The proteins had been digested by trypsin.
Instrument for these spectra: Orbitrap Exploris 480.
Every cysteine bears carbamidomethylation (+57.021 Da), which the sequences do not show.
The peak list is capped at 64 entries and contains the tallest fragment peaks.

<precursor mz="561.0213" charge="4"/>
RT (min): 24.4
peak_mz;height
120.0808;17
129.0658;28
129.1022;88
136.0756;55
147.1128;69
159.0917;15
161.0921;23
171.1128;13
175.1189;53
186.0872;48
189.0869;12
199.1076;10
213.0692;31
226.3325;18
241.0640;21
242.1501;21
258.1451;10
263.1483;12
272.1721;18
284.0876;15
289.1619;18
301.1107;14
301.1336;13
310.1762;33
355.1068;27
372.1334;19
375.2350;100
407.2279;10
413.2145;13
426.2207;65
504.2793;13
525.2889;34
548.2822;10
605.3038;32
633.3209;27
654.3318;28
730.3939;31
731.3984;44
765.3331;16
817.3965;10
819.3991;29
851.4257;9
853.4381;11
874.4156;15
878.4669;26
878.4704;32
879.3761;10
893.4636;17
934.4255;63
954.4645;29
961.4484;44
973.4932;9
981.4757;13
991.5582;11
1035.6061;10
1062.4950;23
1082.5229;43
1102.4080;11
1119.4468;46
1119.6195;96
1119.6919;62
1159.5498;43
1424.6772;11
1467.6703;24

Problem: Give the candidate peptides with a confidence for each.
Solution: TSTLRHEEQPTSGYEVHNR
Est. probability: 0.99

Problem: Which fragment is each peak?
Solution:
136.0756 → Imm-Y
161.0921 → a2
175.1189 → y1
189.0869 → b2
263.1483 → y4(2+)
289.1619 → y2
413.2145 → b7(2+)
426.2207 → y3
525.2889 → y4
654.3318 → y5
817.3965 → y6
874.4156 → y7
954.4645 → b8
961.4484 → y8
1062.4950 → y9
1082.5229 → b9
1159.5498 → y10
1424.6772 → b13
Apparently also in the isolation window: GQDWEQTQK [z=2] - y1 147.1128, b2 186.0872, y4 504.2793, y5 633.3209, y6 819.3991, y7 934.4255